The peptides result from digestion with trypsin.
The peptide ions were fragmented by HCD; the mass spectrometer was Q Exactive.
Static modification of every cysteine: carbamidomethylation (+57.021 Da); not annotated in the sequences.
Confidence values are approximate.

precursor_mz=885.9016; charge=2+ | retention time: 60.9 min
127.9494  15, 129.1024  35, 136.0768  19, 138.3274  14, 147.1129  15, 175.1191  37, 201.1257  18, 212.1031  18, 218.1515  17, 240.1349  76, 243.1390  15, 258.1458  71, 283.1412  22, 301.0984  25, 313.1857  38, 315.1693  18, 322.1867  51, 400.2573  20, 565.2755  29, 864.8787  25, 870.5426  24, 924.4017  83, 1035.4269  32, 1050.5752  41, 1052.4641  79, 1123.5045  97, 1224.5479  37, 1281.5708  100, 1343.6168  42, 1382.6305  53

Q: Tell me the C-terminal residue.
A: R = arginine.

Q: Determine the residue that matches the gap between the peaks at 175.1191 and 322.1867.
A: That is a gap of 147.0676, so it matches phenylalanine (F) (residue mass 147.0684).

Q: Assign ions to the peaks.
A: y(1) at 175.1191 | b(2) at 201.1257 | b(3)-H2O at 240.1349 | b(3) at 258.1458 | y(2) at 322.1867 | y(4) at 565.2755 | y(7) at 924.4017 | y(8)-NH3 at 1035.4269 | y(8) at 1052.4641 | y(9) at 1123.5045 | y(10) at 1224.5479 | y(11) at 1281.5708 | y(12) at 1382.6305

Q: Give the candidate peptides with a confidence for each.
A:
* LSGMTGTAQTEENEFR [very high]

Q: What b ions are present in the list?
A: b2 and b3.